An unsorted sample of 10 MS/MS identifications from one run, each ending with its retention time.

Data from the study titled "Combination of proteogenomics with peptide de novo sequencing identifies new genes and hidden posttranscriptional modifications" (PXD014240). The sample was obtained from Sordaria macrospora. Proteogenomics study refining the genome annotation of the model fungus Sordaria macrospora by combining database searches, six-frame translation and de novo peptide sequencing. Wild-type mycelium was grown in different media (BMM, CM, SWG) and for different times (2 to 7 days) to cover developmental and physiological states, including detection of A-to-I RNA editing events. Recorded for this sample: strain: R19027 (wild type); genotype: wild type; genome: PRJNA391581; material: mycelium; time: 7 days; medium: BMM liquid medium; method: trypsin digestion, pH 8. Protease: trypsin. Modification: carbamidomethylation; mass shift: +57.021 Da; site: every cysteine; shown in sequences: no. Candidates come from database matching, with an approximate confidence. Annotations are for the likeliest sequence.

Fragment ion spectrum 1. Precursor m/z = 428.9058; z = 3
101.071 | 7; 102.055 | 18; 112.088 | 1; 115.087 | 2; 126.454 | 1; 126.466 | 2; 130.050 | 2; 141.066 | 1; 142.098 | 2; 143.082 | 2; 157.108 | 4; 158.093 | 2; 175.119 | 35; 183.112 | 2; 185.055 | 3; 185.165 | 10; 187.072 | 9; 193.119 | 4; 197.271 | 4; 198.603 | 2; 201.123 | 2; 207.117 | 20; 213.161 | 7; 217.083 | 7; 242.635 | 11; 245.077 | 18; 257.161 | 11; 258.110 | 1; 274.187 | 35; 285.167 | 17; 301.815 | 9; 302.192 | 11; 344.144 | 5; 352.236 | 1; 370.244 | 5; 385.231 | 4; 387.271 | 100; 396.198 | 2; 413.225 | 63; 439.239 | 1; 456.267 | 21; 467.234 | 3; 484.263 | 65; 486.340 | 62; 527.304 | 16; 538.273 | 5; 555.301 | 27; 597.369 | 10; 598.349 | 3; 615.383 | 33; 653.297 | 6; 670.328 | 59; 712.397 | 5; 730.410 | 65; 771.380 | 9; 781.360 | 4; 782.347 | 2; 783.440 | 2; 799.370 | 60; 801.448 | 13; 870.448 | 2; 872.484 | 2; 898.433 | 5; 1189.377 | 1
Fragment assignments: 175.119 [y1 +R], 274.187 [y2 +V], 387.271 [y3 +I], 486.340 [y4 +V], 615.383 [y5 +E], 730.410 [y6 +D], 801.448 [y7 +A], 872.484 [y8 +A], 285.167 [b2 +RQ], 413.225 [b3 +Q], 207.117 [b3++], 484.263 [b4 +A], 242.635 [b4++], 555.301 [b5 +A], 670.328 [b6 +D], 799.370 [b7 +E], 898.433 [b8 +V], 157.108 [y1-H2O], 158.093 [y1-NH3], 257.161 [y2-NH3], 370.244 [y3-NH3], 597.369 [y5-H2O], 712.397 [y6-H2O], 783.440 [y7-H2O], 396.198 [b3-NH3], 198.603 [b3-NH3++], 467.234 [b4-NH3], 538.273 [b5-NH3], 653.297 [b6-NH3], 781.360 [b7-H2O], 782.347 [b7-NH3], 385.231 [a3], 456.267 [a4], 527.304 [a5], 771.380 [a7], 870.448 [a8], 115.087 [internal AA-CO], 143.082 [internal AA], 185.165 [internal VI-CO], 187.072 [internal AD], 213.161 [internal VI], 217.083 [internal DE-CO], 245.077 [internal DE], 258.110 [internal AAD], 344.144 [internal DEV], 101.071 [immonium Q], 102.055 [immonium E], 112.088 [immonium R-NH3]
Possible peptides:
* RQQAADEVIVR, 0.99
RT (min): 12.1

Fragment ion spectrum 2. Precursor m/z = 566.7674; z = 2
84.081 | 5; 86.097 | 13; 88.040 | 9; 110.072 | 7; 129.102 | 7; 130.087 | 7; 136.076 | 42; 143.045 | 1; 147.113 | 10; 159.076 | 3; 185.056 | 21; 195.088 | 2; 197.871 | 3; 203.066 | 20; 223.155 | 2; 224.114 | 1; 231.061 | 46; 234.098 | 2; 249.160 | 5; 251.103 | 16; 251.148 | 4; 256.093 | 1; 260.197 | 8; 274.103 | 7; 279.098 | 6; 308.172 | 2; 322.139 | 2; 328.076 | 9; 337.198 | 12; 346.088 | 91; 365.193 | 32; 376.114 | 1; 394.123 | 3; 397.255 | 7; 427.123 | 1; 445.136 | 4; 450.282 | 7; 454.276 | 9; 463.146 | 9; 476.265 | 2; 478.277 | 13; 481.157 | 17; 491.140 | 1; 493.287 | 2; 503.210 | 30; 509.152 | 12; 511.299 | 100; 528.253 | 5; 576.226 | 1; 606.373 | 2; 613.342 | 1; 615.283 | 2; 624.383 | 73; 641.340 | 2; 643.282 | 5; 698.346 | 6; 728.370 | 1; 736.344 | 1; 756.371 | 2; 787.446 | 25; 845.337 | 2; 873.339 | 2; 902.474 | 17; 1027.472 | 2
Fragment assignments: 147.113 [y1 +K], 260.197 [y2 +I], 397.255 [y3 +H], 454.276 [y4 +G], 511.299 [y5 +G], 624.383 [y6 +I], 787.446 [y7 +Y], 902.474 [y8 +D], 231.061 [b2 +DD], 346.088 [b3 +D], 509.152 [b4 +Y], 873.339 [b8], 129.102 [y1-H2O], 130.087 [y1-NH3], 328.076 [b3-H2O], 491.140 [b4-H2O], 88.040 [a1], 203.066 [a2], 481.157 [a4], 845.337 [a8], 195.088 [internal GH], 251.103 [internal DY-CO], 279.098 [internal DY], 308.172 [internal GHI], 365.193 [internal IGGH], 394.123 [internal DDY], 84.081 [immonium K-NH3], 86.097 [immonium L/I], 110.072 [immonium H], 136.076 [immonium Y]
Possible peptides:
* DDDYIGGHIK, 0.99
RT (min): 21.4

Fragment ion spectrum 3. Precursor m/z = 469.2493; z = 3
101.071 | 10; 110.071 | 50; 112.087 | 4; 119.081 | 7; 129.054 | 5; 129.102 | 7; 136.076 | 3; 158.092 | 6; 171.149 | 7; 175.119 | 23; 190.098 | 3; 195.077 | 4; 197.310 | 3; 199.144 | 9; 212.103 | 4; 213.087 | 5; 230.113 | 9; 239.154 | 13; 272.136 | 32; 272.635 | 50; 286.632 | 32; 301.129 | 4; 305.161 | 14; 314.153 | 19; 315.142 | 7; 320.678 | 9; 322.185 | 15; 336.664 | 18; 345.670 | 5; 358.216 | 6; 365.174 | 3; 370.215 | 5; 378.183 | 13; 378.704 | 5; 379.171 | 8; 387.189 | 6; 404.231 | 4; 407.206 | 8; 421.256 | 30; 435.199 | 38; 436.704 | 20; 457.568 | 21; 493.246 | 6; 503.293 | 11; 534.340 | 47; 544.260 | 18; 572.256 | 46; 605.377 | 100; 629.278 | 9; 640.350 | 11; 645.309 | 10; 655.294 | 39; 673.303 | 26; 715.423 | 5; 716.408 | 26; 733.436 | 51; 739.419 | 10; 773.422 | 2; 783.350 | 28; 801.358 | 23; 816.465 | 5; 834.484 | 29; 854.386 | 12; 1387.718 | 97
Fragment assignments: 175.119 [y1 +R], 322.185 [y2 +F], 421.256 [y3 +V], 534.340 [y4 +L], 605.377 [y5 +A], 733.436 [y6 +Q], 834.484 [y7 +T], 272.136 [b2 +RD], 435.199 [b3 +Y], 572.256 [b4 +H], 286.632 [b4++], 673.303 [b5 +T], 801.358 [b6 +Q], 436.704 [b7++ +A], 493.246 [b8++ +L], 158.092 [y1-NH3], 305.161 [y2-NH3], 404.231 [y3-NH3], 716.408 [y6-NH3], 816.465 [y7-H2O], 655.294 [b5-H2O], 783.350 [b6-H2O], 854.386 [b7-H2O], 407.206 [a3], 544.260 [a4], 645.309 [a5], 212.103 [internal TQ-H2O], 230.113 [internal TQ], 301.129 [internal YH], 101.071 [immonium Q], 110.071 [immonium H], 112.087 [immonium R-NH3], 136.076 [immonium Y]
Possible peptides:
* RDYHTQALVFR, 0.99
RT (min): 23.8

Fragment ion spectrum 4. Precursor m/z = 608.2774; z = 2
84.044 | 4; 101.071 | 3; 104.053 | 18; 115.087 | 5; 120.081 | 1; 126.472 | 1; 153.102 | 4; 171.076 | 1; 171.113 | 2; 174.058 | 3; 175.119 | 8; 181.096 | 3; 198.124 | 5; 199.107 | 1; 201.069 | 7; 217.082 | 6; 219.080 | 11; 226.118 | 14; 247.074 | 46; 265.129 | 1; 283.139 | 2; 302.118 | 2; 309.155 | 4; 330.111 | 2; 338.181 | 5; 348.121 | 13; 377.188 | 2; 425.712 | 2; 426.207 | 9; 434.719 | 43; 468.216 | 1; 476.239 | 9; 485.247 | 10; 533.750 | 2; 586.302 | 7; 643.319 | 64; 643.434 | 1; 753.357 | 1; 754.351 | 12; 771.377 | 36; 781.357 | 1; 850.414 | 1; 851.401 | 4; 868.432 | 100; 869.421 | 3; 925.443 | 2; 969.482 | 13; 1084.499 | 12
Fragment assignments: 175.119 [y1 +R], 338.181 [y2 +Y], 485.247 [y3 +F], 586.302 [y4 +T], 643.319 [y5 +G], 771.377 [y6 +Q], 868.432 [y7 +P], 434.719 [y7++], 969.482 [y8 +T], 1084.499 [y9 +D], 247.074 [b2 +MD], 348.121 [b3 +T], 754.351 [y6-NH3], 377.188 [y6-H2O++], 850.414 [y7-H2O], 851.401 [y7-NH3], 425.712 [y7-H2O++], 426.207 [y7-NH3++], 476.239 [y8-H2O++], 533.750 [y9-H2O++], 330.111 [b3-H2O], 219.080 [a2], 171.113 [internal TP-CO], 181.096 [internal TP-H2O], 198.124 [internal PQ-CO], 199.107 [internal TP], 217.082 [internal DT], 226.118 [internal PQ], 283.139 [internal PQG], 84.044 [immonium Q-NH3], 101.071 [immonium Q], 104.053 [immonium M], 120.081 [immonium F]
Possible peptides:
* MDTPQGTFYR, 0.99
RT (min): 33.1

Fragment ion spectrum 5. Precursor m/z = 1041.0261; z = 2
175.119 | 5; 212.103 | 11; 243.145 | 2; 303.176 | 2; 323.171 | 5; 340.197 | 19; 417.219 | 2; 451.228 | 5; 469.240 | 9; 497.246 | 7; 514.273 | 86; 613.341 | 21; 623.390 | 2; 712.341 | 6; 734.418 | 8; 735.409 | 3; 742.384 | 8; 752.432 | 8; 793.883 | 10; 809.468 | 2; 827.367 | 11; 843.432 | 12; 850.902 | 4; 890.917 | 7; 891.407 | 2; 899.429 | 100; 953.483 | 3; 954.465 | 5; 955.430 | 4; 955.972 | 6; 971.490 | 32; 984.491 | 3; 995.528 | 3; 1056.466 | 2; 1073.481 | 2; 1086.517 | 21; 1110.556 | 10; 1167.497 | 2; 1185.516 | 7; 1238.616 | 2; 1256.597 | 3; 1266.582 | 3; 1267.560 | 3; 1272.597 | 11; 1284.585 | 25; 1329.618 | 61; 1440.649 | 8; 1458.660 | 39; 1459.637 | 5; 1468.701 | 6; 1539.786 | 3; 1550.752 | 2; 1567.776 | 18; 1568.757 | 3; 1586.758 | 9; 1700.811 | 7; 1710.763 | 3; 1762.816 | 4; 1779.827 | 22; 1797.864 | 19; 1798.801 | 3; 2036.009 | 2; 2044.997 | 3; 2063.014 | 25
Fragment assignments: 175.119 [y1 +R], 303.176 [y2 +Q], 417.219 [y3 +N], 514.273 [y4 +P], 613.341 [y5 +V], 742.384 [y6 +E], 843.432 [y7 +T], 971.490 [y8 +Q], 1086.517 [y9 +D], 1272.597 [y10 +W], 1329.618 [y11 +G], 1458.660 [y12 +E], 1586.758 [y13 +K], 793.883 [y13++], 1700.811 [y14 +N], 850.902 [y14++], 1797.864 [y15 +P], 899.429 [y15++], 955.972 [y16++ +I], 984.491 [y17++ +G], 623.390 [b6], 752.432 [b7 +E], 995.528 [b9 +GW], 1110.556 [b10 +D], 1238.616 [b11 +Q], 1468.701 [b13 +TE], 1567.776 [b14 +V], 497.246 [y4-NH3], 953.483 [y8-H2O], 954.465 [y8-NH3], 1440.649 [y12-H2O], 1568.757 [y13-H2O], 1779.827 [y15-H2O], 890.917 [y15-NH3++], 734.418 [b7-H2O], 735.409 [b7-NH3], 1550.752 [b14-NH3], 1539.786 [a14], 212.103 [internal PN], 243.145 [internal NK], 340.197 [internal PNK], 469.240 [internal PNKE], 712.341 [internal PNKEGW]
Possible peptides:
* LGIPNKEGWDQTEVPNQR, 0.99
RT (min): 41.2

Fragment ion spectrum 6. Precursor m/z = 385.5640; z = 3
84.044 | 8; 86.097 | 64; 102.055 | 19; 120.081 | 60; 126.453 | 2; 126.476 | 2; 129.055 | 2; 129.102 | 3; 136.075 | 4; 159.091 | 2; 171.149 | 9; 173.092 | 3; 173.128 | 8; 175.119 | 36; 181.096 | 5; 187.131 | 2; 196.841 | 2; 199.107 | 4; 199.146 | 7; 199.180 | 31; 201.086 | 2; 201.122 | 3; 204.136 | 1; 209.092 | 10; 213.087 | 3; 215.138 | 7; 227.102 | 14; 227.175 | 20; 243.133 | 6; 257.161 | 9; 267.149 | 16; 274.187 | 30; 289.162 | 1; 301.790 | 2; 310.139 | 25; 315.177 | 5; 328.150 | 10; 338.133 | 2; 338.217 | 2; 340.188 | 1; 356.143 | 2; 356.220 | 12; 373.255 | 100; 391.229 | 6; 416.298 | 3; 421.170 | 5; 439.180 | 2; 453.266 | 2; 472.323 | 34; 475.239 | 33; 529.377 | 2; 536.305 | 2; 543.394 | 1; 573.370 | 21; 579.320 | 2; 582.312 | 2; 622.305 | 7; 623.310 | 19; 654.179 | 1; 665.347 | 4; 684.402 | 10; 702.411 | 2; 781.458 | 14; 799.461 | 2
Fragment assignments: 175.119 [y1 +R], 274.187 [y2 +V], 373.255 [y3 +V], 187.131 [y3++], 472.323 [y4 +V], 573.370 [y5 +T], 702.411 [y6 +E], 799.461 [y7 +P], 227.175 [b2 +II], 356.220 [b3 +E], 453.266 [b4 +P], 582.312 [b5 +E], 257.161 [y2-NH3], 684.402 [y6-H2O], 781.458 [y7-H2O], 391.229 [y7-H2O++], 665.347 [b6-H2O], 199.180 [a2], 171.149 [internal VV-CO], 173.128 [internal TV-CO], 199.107 [internal EP-CO], 199.146 [internal VV], 201.122 [internal TV], 209.092 [internal EP-H2O], 215.138 [internal IE-CO], 227.102 [internal EP], 243.133 [internal IE], 310.139 [internal PET-H2O], 328.150 [internal PET], 338.133 [internal EPE-H2O], 340.188 [internal IEP], 356.143 [internal EPE], 84.044 [immonium E-H2O], 86.097 [immonium L/I], 102.055 [immonium E]
Possible peptides:
* IIEPETVVVR, 0.99
RT (min): 43.8

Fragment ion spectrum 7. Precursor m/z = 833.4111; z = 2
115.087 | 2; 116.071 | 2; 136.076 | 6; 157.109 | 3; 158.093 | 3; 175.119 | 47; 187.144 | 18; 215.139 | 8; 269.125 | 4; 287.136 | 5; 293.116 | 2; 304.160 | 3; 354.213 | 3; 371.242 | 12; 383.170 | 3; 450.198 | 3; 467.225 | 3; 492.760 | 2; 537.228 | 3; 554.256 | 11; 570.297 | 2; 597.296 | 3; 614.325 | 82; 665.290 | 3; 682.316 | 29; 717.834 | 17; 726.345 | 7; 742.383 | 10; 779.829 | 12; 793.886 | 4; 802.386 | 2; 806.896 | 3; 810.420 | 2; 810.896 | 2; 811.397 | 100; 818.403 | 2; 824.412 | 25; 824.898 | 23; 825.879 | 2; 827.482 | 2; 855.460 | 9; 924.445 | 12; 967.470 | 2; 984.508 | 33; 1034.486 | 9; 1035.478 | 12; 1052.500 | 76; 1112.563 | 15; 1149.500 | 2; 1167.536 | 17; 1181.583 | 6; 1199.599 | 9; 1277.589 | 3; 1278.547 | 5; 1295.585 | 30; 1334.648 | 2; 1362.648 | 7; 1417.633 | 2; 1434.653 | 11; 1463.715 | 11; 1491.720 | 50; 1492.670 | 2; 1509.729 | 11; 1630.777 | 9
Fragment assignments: 175.119 [y1 +R], 304.160 [y2 +E], 467.225 [y3 +Y], 554.256 [y4 +S], 682.316 [y5 +Q], 924.445 [y7 +LE], 1052.500 [y8 +Q], 1167.536 [y9 +D], 1295.585 [y10 +Q], 726.345 [y11++ +R], 215.139 [b2 +TL], 371.242 [b3 +R], 614.325 [b5 +QD], 742.383 [b6 +Q], 855.460 [b7 +L], 984.508 [b8 +E], 492.760 [b8++], 1112.563 [b9 +Q], 1199.599 [b10 +S], 1362.648 [b11 +Y], 1491.720 [b12 +E], 157.109 [y1-H2O], 158.093 [y1-NH3], 287.136 [y2-NH3], 450.198 [y3-NH3], 537.228 [y4-NH3], 665.290 [y5-NH3], 1034.486 [y8-H2O], 1035.478 [y8-NH3], 1149.500 [y9-H2O], 1277.589 [y10-H2O], 1278.547 [y10-NH3], 1434.653 [y11-NH3], 717.834 [y11-NH3++], 354.213 [b3-NH3], 597.296 [b5-NH3], 967.470 [b8-NH3], 1181.583 [b10-H2O], 187.144 [a2], 1463.715 [a12], 824.412 [parent-H2O++], 824.898 [parent-NH3++], 293.116 [internal YE], 136.076 [immonium Y]
Possible peptides:
* TLRQDQLEQSYER, 0.99
RT (min): 21.0

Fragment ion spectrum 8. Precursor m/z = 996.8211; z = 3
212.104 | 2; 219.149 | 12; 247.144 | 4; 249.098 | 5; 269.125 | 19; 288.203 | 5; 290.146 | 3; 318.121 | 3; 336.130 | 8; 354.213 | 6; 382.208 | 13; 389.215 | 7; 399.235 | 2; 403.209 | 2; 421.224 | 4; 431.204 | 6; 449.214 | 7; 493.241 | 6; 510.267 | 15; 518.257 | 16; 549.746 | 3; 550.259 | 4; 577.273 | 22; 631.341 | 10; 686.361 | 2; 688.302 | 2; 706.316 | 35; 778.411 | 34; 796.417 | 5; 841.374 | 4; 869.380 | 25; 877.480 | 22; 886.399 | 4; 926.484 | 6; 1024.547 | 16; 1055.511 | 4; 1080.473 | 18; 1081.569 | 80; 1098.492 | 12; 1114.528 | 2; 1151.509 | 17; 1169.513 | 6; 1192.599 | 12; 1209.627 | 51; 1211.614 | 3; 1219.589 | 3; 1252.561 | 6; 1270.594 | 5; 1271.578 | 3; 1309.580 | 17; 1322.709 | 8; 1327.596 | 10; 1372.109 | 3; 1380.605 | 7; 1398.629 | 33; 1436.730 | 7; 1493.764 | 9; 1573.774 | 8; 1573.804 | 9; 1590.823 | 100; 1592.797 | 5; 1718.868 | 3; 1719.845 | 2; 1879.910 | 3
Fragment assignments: 290.146 [y2 +DR], 389.215 [y3 +V], 518.257 [y4 +E], 631.341 [y5 +I], 778.411 [y6 +F], 877.480 [y7 +V], 1024.547 [y8 +F], 1081.569 [y9 +G], 1209.627 [y10 +Q], 1322.709 [y11 +L], 1493.764 [y13 +GN], 1590.823 [y14 +P], 249.098 [b2 +[Gln->pyro-Glu]-QH], 336.130 [b3 +S], 449.214 [b4 +I], 577.273 [b5 +Q], 706.316 [b6 +E], 869.380 [b7 +Y], 1098.492 [b9 +QT], 549.746 [b9++], 1169.513 [b10 +A], 1327.596 [b12 +TG], 1398.629 [b13 +A], 1192.599 [y10-NH3], 1573.804 [y14-NH3], 318.121 [b3-H2O], 431.204 [b4-H2O], 688.302 [b6-H2O], 1080.473 [b9-H2O], 1151.509 [b10-H2O], 1252.561 [b11-H2O], 1309.580 [b12-H2O], 219.149 [internal FV-CO], 247.144 [internal FV], 269.125 [internal PGN], 382.208 [internal PGNL], 510.267 [internal PGNLQ]
Possible peptides:
* [Gln->pyro-Glu]-QHSIQEYQTATGAPGNLQGFVFIEVDR, 0.99
RT (min): 88.1

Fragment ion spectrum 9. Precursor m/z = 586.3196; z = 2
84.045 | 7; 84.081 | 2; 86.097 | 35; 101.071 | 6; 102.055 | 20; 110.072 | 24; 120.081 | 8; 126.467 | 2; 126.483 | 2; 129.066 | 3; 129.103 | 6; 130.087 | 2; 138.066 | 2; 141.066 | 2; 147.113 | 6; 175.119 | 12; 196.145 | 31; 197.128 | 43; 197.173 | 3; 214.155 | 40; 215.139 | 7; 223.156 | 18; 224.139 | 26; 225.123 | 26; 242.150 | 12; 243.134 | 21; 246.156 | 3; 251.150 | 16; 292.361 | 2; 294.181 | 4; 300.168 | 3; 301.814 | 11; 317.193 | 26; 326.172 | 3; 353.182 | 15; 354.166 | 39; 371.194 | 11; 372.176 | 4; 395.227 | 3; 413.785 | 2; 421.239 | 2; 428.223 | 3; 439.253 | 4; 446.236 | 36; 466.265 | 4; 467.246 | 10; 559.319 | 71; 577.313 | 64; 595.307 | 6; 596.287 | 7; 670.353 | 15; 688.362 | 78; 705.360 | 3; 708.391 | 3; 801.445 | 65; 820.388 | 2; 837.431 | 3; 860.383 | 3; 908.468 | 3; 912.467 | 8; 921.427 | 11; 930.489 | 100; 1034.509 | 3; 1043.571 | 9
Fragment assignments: 175.119 [y1 +R], 246.156 [y2 +A], 317.193 [y3 +A], 446.236 [y4 +E], 559.319 [y5 +L], 688.362 [y6 +E], 801.445 [y7 +L], 930.489 [y8 +E], 1043.571 [y9 +L], 242.150 [b2 +QL], 371.194 [b3 +E], 300.168 [y3-NH3], 428.223 [y4-H2O], 670.353 [y6-H2O], 224.139 [b2-H2O], 225.123 [b2-NH3], 353.182 [b3-H2O], 354.166 [b3-NH3], 466.265 [b4-H2O], 467.246 [b4-NH3], 595.307 [b5-H2O], 596.287 [b5-NH3], 708.391 [b6-H2O], 837.431 [b7-H2O], 908.468 [b8-H2O], 101.071 [a1], 214.155 [a2], 577.313 [parent-H2O++], 215.139 [internal LE-CO], 243.134 [internal LE], 372.176 [internal ELE], 84.045 [immonium E-H2O], 86.097 [immonium L/I], 102.055 [immonium E]
Possible peptides:
* QLELELEAAR, 0.99
RT (min): 48.6

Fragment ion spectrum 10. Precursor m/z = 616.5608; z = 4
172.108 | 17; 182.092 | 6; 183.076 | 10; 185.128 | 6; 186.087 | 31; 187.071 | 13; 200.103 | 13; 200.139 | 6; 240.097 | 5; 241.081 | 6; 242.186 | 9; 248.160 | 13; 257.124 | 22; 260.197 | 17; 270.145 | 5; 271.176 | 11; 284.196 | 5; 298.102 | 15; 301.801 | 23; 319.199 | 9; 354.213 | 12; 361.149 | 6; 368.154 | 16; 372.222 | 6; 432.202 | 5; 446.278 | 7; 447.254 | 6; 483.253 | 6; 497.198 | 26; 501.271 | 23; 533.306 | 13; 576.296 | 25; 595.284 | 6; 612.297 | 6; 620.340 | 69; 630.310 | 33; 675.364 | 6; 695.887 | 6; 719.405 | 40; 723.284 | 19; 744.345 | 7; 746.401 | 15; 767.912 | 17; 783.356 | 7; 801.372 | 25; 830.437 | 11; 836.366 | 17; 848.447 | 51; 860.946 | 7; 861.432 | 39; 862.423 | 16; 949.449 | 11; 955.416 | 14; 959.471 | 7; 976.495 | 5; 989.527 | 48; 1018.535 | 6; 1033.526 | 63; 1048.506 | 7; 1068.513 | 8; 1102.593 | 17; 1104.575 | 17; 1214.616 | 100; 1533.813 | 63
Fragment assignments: 248.160 [y2 +TK], 319.199 [y3 +A], 447.254 [y4 +Q], 576.296 [y5 +E], 675.364 [y6 +V], 746.401 [y7 +A], 861.432 [y8 +D], 989.527 [y9 +K], 1102.593 [y10 +I], 1533.813 [y15], 200.139 [b2 +KA], 271.176 [b3 +A], 372.222 [b4 +T], 501.271 [b5 +E], 630.310 [b6 +E], 744.345 [b7 +N], 801.372 [b8 +G], 354.213 [b4-H2O], 483.253 [b5-H2O], 783.356 [b8-H2O], 612.297 [parent-NH3++++]
Possible peptides:
* KAATEENGEGSSSLIKDAVEQATK, 0.99
Likely also present: QAGQEVSSWLK [z=2] - 200.103 [b2], 257.124 [b3], 260.197 [y2], 446.278 [y3], 533.306 [y4], 620.340 [y5], 719.405 [y6], 848.447 [y7], 1033.526 [y9]
RT (min): 41.1